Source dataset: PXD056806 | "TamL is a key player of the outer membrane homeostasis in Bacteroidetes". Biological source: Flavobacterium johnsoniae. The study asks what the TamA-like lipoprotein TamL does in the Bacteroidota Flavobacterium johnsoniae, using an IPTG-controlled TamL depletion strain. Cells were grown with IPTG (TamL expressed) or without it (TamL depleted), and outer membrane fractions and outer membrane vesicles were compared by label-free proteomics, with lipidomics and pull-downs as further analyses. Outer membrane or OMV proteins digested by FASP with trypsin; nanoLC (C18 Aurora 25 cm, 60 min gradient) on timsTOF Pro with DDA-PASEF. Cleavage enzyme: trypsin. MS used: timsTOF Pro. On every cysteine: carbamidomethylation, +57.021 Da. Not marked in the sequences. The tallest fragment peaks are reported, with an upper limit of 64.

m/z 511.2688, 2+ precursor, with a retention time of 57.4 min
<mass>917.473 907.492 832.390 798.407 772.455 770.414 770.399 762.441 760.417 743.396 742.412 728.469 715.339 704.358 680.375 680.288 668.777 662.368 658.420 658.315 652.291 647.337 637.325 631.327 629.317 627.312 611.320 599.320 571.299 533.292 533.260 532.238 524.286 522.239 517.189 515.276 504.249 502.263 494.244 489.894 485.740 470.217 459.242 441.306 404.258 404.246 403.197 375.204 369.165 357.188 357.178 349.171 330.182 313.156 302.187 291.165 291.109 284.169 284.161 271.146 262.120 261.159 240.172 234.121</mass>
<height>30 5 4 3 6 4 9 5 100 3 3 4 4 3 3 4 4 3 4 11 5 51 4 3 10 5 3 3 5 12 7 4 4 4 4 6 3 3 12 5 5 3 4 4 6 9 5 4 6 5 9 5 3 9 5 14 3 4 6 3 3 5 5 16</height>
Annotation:
291.165 → y3 +SGK
404.246 → y4 +L
533.292 → y5 +E
647.337 → y6 +N
760.417 → y7 +L
907.492 → y8 +F
262.120 → b2 +NF
375.204 → b3 +L
515.276 → y5-18
629.317 → y6-18
742.412 → y7-18
743.396 → y7-17
357.188 → b3-18
234.121 → a2
502.263 → prec-18^2
261.159 → internal FL
357.178 → internal LNE
504.249 → internal FLNE
Suggested sequence: NFLNELSGK
ID confidence: 0.99
Molecular formula: C45H72N12O15
Error: -0.9 ppm
Share of listed intensity explained: 51%
Bond coverage: 6 of 8
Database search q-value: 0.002
Species: Flavobacterium johnsoniae
Specificity: one end was not made by the enzyme
Order not fixed by the main ion series: S7-K9